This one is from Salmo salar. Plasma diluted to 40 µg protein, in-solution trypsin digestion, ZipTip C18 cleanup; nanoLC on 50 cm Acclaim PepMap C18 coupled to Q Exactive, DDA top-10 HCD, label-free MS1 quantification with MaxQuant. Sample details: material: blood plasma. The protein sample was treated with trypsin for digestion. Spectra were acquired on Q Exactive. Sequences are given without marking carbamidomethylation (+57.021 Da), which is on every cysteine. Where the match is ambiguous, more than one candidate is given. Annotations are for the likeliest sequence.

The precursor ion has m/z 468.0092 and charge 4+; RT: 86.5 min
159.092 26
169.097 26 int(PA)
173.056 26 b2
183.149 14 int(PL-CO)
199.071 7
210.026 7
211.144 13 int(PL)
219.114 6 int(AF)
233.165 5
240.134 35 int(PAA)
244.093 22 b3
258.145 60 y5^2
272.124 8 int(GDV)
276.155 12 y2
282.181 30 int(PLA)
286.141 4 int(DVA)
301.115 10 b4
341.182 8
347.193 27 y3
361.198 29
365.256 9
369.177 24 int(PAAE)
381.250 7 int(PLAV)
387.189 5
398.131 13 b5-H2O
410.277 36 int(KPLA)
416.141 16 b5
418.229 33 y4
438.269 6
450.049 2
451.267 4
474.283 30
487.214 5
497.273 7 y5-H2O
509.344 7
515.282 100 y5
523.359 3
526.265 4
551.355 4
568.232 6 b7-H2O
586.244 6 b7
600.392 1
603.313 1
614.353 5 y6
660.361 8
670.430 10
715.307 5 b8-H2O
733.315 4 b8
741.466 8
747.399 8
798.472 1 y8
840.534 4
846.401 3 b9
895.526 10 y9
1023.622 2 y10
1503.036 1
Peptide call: DGAGDVAFIKPLAVPAAEK
Confidence: confident
Chemical formula: C85H137N21O26
Precursor error: +1.8 ppm
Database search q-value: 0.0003
Observed mass: 1868.008 Da
Residues whose order the peaks leave open: D1-G2, V6-A7, L12-A13, E18-K19